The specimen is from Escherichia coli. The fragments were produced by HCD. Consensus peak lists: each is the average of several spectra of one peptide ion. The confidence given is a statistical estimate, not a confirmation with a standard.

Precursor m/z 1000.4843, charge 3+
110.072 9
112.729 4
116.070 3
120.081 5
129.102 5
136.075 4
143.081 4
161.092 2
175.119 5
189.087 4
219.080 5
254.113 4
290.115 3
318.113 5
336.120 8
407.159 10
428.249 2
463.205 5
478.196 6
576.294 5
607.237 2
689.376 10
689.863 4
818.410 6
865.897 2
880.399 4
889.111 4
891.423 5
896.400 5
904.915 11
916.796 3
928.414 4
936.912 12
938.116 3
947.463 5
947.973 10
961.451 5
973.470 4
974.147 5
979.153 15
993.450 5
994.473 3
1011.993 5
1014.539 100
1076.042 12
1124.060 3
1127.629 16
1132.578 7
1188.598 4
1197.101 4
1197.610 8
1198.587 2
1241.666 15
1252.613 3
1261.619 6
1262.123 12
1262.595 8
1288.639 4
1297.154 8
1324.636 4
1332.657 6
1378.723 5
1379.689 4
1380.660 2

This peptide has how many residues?
Length: 25 residues.

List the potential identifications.
STM[Oxidation]AAEEIKELC[Carbamidomethyl]QNHNIPVELIQC[Carbamidomethyl]R, 99%

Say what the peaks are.
immonium H = 110.072, internal-AA = 143.081, a2 = 161.092, y1 = 175.119, b2 = 189.087, internal-M[Oxidation]A = 219.080, internal-M[Oxidation]AA = 290.115, b3-H2O = 318.113, b3 = 336.120, b4 = 407.159, y3 = 463.205, b5 = 478.196, y4 = 576.294, b6 = 607.237, y5 = 689.376, y11++ = 689.863, y6 = 818.410, b16-NH3++ = 928.414, b16++ = 936.912, y15++ = 947.463, y15++ isotope = 947.973, precursor-CH4SO+++ = 979.153, b17++ = 993.450, precursor-H2O+++ = 994.473, y16++ = 1011.993, y8 = 1014.539, y17++ = 1076.042, y18-NH3++ = 1124.060, y9 = 1127.629, y18++ = 1132.578, y19-NH3++ = 1188.598, y19++ = 1197.101, y19++ isotope = 1197.610, y10 = 1241.666, y20-H2O++ = 1252.613, y20++ = 1261.619, y20++ isotope = 1262.123, y21-NH3++ = 1288.639, y21++ = 1297.154, b23-NH3++ = 1324.636, y22++ = 1332.657, y11 = 1378.723